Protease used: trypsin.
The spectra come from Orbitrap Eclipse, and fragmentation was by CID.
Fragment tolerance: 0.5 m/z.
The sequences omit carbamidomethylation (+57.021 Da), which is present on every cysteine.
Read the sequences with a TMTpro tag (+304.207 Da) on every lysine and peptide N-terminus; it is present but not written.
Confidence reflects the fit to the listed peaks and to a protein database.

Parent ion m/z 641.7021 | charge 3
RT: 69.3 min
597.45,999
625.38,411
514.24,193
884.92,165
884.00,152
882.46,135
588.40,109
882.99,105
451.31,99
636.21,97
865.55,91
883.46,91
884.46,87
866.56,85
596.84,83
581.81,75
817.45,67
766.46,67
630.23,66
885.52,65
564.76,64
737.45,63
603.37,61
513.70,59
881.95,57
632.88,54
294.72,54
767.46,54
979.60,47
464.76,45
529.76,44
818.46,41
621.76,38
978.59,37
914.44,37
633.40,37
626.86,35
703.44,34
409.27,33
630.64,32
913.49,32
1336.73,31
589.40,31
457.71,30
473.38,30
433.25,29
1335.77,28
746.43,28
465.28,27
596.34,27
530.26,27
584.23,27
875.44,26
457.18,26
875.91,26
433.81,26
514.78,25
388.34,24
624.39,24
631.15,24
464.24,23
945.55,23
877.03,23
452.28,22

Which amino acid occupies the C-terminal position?
Lysine (K).

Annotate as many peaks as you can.
451.31 [y1 +K]; 588.40 [y2 +H]; 294.72 [y2(2+)]; 703.44 [y3 +D]; 817.45 [y4 +N]; 409.27 [y4(2+)]; 945.55 [y5 +Q]; 529.76 [y6(2+) +L]; 603.37 [b4]; 766.46 [b5 +Y]; 865.55 [b6 +V]; 978.59 [b7 +L]; 1335.77 [b10 +QND]; 514.24 [b3-H2O]; 452.28 [y1+i]; 589.40 [y2+i]; 818.46 [y4+i]

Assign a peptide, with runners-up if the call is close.
GGIAYVLQNDHK (very strong)

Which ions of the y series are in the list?
y1, y2, y3, y4, y5 and y6.

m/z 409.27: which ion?
What appears at m/z 409.27 is y4(2+), namely the last 4 residues (NDHK), charge 2+.

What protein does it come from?
2-isopropylmalate synthase (leuA, A0A291Q7F8), residues 403 to 414.

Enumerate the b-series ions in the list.
b4, b5, b6, b7 and b10.